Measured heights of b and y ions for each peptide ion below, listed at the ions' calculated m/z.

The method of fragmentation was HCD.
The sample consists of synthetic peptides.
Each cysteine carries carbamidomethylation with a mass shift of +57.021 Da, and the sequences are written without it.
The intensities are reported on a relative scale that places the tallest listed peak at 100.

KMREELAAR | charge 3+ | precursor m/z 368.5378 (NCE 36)
(175.119 86) y(1)
(246.156 22) y(2)
(317.193 50) y(3)
(422.735 15) y(7)(2+)
(430.277 32) y(4)
(488.256 100) y(8)(2+)
(559.320 19) y(5)
(674.329 3) b(5)
(688.362 39) y(6)

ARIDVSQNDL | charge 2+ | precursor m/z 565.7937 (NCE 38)
(132.102 13) y(1)
(228.146 9) b(2)
(247.129 10) y(2)
(321.682 2) b(6)(2+)
(341.230 3) b(3)
(361.172 2) y(3)
(456.257 100) b(4)
(500.246 1) b(9)(2+)
(555.325 40) b(5)
(642.357 23) b(6)
(770.416 21) b(7)
(884.458 9) b(8)
(999.485 12) b(9)

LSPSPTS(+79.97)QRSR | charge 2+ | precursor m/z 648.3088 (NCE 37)
(175.119 48) y(1)
(201.123 39) b(2)
(262.151 34) y(2)
(385.208 100) b(4)
(456.208 59) y(7)(2+)
(546.311 21) y(4)
(548.251 74) y(9)(2+)
(911.409 41) y(7)
(1095.494 24) y(9)

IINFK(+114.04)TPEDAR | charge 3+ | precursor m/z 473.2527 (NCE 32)
(175.119 6) y(1)
(227.175 14) b(2)
(246.156 52) y(2)
(294.143 16) y(5)(2+)
(341.218 8) b(3)
(344.667 1) y(6)(2+)
(361.183 11) y(3)
(465.736 5) y(7)(2+)
(488.287 1) b(4)
(490.226 11) y(4)
(539.270 10) y(8)(2+)
(587.278 100) y(5)
(596.291 3) y(9)(2+)
(688.326 49) y(6)
(930.464 15) y(7)
(1077.532 3) y(8)

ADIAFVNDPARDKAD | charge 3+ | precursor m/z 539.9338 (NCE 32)
(134.045 5) y(1)
(187.071 31) b(2)
(205.082 10) y(2)
(300.155 62) b(3)
(333.177 5) y(3)
(371.193 15) b(4)
(386.701 42) y(7)(2+)
(444.215 7) y(8)(2+)
(448.204 3) y(4)
(501.236 40) y(9)(2+)
(518.261 3) b(5)
(550.770 69) y(10)(2+)
(604.305 3) y(5)
(624.304 99) y(11)(2+)
(659.823 96) y(12)(2+)
(675.342 4) y(6)
(707.360 2) b(13)(2+)
(716.365 12) y(13)(2+)
(772.395 100) y(7)
(773.878 5) y(14)(2+)
(887.422 18) y(8)
(1001.465 45) y(9)
(1100.533 15) y(10)
(1247.601 3) y(11)

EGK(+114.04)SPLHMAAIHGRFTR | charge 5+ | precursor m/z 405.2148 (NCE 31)
(175.119 11) y(1)
(258.477 17) y(6)(3+)
(276.167 2) y(2)
(296.172 1) y(7)(3+)
(318.682 27) y(5)(2+)
(343.530 2) y(9)(3+)
(387.212 70) y(6)(2+)
(429.209 1) b(3)
(432.222 1) b(7)(2+)
(432.896 69) y(11)(3+)
(443.754 13) y(7)(2+)
(470.591 7) y(12)(3+)
(479.272 29) y(8)(2+)
(502.942 14) y(13)(3+)
(514.791 88) y(9)(2+)
(531.953 16) y(14)(3+)
(580.311 100) y(10)(2+)
(636.358 2) y(5)
(648.841 30) y(11)(2+)
(705.383 9) y(12)(2+)
(753.909 4) y(13)(2+)
(797.425 2) y(14)(2+)

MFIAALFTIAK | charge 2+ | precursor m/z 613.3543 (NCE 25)
(147.113 3) y(1)
(218.150 4) y(2)
(279.116 88) b(2)
(331.234 3) y(3)
(392.200 27) b(3)
(432.282 6) y(4)
(463.237 8) b(4)
(474.300 10) y(9)(2+)
(534.274 7) b(5)
(547.834 3) y(10)(2+)
(579.350 14) y(5)
(647.359 3) b(6)
(692.434 23) y(6)
(763.471 48) y(7)
(794.427 4) b(7)
(834.508 100) y(8)
(947.592 98) y(9)
(1094.661 18) y(10)